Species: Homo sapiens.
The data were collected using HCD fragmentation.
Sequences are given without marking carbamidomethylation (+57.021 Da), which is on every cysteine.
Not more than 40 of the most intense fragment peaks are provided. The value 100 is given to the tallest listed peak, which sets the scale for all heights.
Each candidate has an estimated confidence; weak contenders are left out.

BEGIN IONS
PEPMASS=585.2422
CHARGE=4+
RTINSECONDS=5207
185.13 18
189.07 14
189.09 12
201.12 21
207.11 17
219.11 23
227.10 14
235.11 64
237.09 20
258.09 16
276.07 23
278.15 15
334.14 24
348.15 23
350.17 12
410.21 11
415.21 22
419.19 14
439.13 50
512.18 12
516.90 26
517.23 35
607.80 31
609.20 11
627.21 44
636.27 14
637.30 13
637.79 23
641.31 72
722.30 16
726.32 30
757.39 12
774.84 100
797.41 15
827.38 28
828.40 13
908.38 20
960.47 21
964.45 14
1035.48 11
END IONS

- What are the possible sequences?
  - TSYCDYPCQQAHWPEHMK - confident

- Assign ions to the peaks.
  189.09: b2
227.10: internal-PE
258.09: internal-PC
276.07: internal-CD
278.15: y2
334.14: b3-H2O
415.21: y3
439.13: internal-YCD
512.18: b4
516.90: y12+++
517.23: y12+++ isotope
609.20: b5-H2O
627.21: b5
637.30: y10-H2O++
637.79: y10-NH3++
641.31: y5
722.30: internal-PCQQAH
726.32: y11++
774.84: y12++
827.38: y6
964.45: y7
1035.48: y8

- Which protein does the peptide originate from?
  MYND-type zinc finger-containing chromatin reader ZMYND8 (ZMYND8, Q9ULU4), residues 1043 to 1060.

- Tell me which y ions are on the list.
  y2, y3, y5, y6, y7, y8, y11 and y12.

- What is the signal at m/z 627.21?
  Peak m/z 627.21 -> b5: the first 5 residues (TSYCD), charge 1+.

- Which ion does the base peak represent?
  The identity of the m/z 774.84 peak is y12++: the last 12 residues (PCQQAHWPEHMK), charge 2+.